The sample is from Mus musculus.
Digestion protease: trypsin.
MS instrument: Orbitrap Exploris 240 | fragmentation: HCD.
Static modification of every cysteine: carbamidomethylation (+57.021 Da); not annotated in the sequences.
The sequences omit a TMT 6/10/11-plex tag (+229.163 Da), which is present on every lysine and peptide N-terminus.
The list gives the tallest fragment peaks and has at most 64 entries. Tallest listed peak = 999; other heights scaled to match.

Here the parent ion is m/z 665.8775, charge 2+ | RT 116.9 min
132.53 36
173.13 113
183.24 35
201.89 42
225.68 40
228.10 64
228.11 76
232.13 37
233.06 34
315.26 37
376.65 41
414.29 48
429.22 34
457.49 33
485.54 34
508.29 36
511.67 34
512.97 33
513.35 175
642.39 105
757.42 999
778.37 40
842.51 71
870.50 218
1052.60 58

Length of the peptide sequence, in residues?
The peptide has 10 residues.

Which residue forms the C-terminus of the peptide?
Glutamate, written E.

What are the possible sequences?
ALVEDIISLE, confident

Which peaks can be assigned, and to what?
b2 = 414.29, b3 = 513.35, b4 = 642.39, b5 = 757.42, b6 = 870.50, b8-H2O = 1052.60, a6 = 842.51

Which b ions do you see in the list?
b2, b3, b4, b5 and b6.

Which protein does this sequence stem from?
Ribosome-recycling factor, mitochondrial (Mrrf, Q9D6S7), residues 77 to 86.